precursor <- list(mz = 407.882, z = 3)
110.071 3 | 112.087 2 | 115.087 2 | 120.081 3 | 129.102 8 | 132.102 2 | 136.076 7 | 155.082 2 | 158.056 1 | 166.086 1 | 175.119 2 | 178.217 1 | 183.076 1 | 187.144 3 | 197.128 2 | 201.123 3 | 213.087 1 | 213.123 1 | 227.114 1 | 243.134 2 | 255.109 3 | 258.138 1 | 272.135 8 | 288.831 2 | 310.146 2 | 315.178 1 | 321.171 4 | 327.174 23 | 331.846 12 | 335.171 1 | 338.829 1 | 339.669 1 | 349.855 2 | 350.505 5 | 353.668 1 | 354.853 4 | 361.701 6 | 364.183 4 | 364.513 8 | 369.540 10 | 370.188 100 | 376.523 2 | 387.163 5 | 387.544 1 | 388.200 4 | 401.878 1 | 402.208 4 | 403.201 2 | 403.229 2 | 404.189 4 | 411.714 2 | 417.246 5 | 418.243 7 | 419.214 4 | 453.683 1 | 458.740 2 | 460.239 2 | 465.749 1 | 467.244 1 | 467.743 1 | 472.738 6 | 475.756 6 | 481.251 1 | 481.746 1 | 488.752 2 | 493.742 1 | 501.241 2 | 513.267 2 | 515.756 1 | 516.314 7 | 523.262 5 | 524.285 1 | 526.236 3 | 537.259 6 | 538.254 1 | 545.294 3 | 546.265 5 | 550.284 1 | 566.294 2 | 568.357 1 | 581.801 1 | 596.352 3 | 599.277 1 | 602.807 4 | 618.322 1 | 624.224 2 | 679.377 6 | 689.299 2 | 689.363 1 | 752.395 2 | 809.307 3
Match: DRDRYVREL 99%
Formula: C51H84N18O17; Theoretical neutral mass: 1220.6262 Da; Share of listed intensity explained: 26%; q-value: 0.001; Species: Homo sapiens
Matched peaks: imm. R-NH3 (112.087) | y1 (132.102) | imm. Y (136.076) | y2-H2O (243.134) | b2-NH3 (255.109) | b2 (272.135) | b5^2 (353.668) | y8^3 (369.540) | b3 (387.163) | parent-H2O^3 (401.878) | parent-NH3^3 (402.208) | b6^2 (403.201) | y3 (417.246) | y6^2 (418.243) | y7-NH3^2 (467.244) | b7-NH3^2 (472.738) | y7^2 (475.756) | b7^2 (481.251) | y4 (516.314) | b4-NH3 (526.236) | b8-NH3^2 (537.259) | y8-NH3^2 (545.294) | y5 (679.377) | b5-NH3 (689.299)

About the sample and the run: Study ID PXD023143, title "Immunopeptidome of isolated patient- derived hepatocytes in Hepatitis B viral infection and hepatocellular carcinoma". The material is from Homo sapiens. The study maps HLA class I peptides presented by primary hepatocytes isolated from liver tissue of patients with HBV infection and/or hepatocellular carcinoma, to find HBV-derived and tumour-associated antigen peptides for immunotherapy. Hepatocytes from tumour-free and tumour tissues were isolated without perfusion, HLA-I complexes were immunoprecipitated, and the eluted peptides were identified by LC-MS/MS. Conditions of this sample: extract: HLA-I bound peptides (immunoprecipitation). No protease was added before measurement. Fragmentation was carried out by HCD, with Orbitrap Fusion Lumos as the instrument.